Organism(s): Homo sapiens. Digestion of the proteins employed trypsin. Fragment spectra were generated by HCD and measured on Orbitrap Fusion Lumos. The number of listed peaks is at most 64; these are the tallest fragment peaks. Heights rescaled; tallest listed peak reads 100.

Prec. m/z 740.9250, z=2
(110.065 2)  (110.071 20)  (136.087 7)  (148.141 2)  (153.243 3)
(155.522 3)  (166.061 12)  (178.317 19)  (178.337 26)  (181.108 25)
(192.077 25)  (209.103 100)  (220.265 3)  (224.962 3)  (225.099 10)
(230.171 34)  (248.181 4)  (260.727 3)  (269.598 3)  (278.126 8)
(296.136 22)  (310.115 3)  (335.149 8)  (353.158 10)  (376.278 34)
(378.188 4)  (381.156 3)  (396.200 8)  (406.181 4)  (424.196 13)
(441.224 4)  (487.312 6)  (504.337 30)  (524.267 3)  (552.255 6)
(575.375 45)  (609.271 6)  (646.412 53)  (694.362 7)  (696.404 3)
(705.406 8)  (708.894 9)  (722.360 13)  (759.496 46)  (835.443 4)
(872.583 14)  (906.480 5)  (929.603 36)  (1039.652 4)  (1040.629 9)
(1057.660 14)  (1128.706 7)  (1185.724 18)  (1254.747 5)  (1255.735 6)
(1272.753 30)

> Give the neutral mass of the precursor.
It is 1479.835 Da, since (m/z − 1.00728) × 2 gives that value.

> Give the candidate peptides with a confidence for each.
{"AHSGAQGLLAAQK(tmt)": "firm, 99%"}

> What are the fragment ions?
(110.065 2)[?]  (110.071 20)[immonium H]  (136.087 7)[?]  (148.141 2)[?]  (153.243 3)[?]
(155.522 3)[?]  (166.061 12)[?]  (178.317 19)[?]  (178.337 26)[?]  (181.108 25)[a2+]
(192.077 25)[?]  (209.103 100)[b2+]  (220.265 3)[?]  (224.962 3)[?]  (225.099 10)[int. HS]
(230.171 34)[cleaved tag]  (248.181 4)[?]  (260.727 3)[?]  (269.598 3)[?]  (278.126 8)[b3-H2O+]
(296.136 22)[b3+]  (310.115 3)[?]  (335.149 8)[b4-H2O+]  (353.158 10)[b4+]  (376.278 34)[y1+]
(378.188 4)[?]  (381.156 3)[?]  (396.200 8)[a5+]  (406.181 4)[b5-H2O+]  (424.196 13)[b5+]
(441.224 4)[?]  (487.312 6)[y2-NH3+]  (504.337 30)[y2+]  (524.267 3)[?]  (552.255 6)[b6+]
(575.375 45)[y3+]  (609.271 6)[b7+]  (646.412 53)[y4+]  (694.362 7)[a8+]  (696.404 3)[y12-H2O++]
(705.406 8)[y12++]  (708.894 9)[?]  (722.360 13)[b8+]  (759.496 46)[y5+]  (835.443 4)[b9+]
(872.583 14)[y6+]  (906.480 5)[b10+]  (929.603 36)[y7+]  (1039.652 4)[?]  (1040.629 9)[y8-NH3+]
(1057.660 14)[y8+]  (1128.706 7)[y9+]  (1185.724 18)[y10+]  (1254.747 5)[y11-H2O+]  (1255.735 6)[y11-NH3+]
(1272.753 30)[y11+]

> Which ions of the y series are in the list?
y1, y2, y3, y4, y5, y6, y7, y8, y9, y10, y11 and y12.

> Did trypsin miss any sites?
None were missed.